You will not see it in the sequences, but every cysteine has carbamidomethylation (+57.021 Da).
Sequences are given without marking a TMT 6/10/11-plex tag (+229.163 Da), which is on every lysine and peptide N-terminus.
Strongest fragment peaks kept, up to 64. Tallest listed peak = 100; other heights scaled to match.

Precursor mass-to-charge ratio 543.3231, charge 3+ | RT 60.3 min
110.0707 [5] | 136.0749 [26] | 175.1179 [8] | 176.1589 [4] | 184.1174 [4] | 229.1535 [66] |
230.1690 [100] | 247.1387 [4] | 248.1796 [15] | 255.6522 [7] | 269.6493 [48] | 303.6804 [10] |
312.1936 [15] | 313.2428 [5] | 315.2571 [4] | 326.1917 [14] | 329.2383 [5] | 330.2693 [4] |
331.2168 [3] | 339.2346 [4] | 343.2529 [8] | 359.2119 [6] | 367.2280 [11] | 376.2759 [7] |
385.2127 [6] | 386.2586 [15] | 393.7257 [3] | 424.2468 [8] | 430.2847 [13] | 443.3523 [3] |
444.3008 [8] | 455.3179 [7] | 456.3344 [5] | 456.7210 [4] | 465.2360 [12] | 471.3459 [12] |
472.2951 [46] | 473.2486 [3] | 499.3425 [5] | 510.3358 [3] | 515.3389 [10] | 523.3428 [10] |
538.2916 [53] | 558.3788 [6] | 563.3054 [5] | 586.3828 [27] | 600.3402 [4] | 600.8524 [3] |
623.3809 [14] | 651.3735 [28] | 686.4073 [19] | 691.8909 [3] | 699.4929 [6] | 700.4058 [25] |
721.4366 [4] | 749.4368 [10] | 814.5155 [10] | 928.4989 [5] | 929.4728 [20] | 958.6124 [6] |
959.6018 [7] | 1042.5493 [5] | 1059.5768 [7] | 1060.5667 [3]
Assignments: 110.0707: immonium H | 136.0749: immonium Y | 184.1174: b1^2 | 229.1535: y2 | 230.1690: whole tag | 269.6493: b3^2 | 326.1917: b4^2 | 339.2346: a1 | 367.2280: b1 | 424.2468: b2 | 443.3523: int LK-28 | 455.3179: int KP | 456.7210: b6-17^2 | 465.2360: b6^2 | 471.3459: int LK | 538.2916: b3 | 623.3809: a4 | 651.3735: b4 | 691.8909: b8-17^2 | 699.4929: y4 | 700.4058: b8^2 | 749.4368: int YDLK | 814.5155: y5 | 929.4728: b6 | 1042.5493: b7
Candidate sequences:
- HGNLYDLKPL, confident
Modified residues: only the fixed ones | Calculated mass: 1626.9499 Da | Mass error: -1.5 ppm | Share of listed intensity explained: 61% | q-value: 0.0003 | Order not shown by the fragments: P9-L10

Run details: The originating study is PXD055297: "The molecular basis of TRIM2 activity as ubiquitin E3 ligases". The study covers Homo sapiens and Mus musculus. The sample: method: TMT isobaric labelling, high pH reversed-phase fractionation, nanoLC-MS/MS DDA; fraction: fraction 3. Digested with trypsin. The experiment used HCD for fragmentation.